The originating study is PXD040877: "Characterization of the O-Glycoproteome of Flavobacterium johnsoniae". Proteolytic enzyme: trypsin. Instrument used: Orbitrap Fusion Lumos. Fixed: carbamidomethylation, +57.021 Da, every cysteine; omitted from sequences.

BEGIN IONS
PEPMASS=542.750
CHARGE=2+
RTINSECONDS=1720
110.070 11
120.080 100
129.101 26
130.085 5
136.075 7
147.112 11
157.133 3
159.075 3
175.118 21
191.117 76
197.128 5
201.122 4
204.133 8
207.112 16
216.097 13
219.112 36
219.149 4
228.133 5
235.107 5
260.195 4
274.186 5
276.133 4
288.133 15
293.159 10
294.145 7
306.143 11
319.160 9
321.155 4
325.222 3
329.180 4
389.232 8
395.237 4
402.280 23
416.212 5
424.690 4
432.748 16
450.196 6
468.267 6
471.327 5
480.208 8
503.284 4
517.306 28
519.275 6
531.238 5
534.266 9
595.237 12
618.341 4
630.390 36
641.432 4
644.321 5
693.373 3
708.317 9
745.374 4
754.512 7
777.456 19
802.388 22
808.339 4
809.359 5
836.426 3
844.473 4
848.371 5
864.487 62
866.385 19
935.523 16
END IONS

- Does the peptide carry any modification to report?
  Yes (oxidation on M9).

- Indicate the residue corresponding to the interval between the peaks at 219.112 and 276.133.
  It works out to 57.021, which fits glycine (G) (residue mass 57.021).

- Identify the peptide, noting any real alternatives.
  AFGTIDGEM(ox)K
Match confidence: very high, 99%

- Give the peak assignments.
  147.112 is y1, 294.145 is y2, 480.208 is y4, 595.237 is y5, 708.317 is y6, 809.359 is y7, 866.385 is y8, 219.112 is b2, 276.133 is b3, 129.101 is y1-H2O, 130.085 is y1-NH3, 416.212 is y4-CH4SO, 531.238 is y5-CH4SO, 644.321 is y6-CH4SO, 802.388 is y8-CH4SO, 848.371 is y8-H2O, 424.690 is y8-H2O 2+, 191.117 is a2, 120.080 is imm. F
Another precursor seems to contribute: FASFIDKVR, charge 2, m/z 541.80; its peaks: 175.118 is y1, 274.186 is y2, 306.143 is b3, 402.280 is y3, 517.306 is y4, 630.390 is y5, 777.456 is y6, 864.487 is y7, 935.523 is y8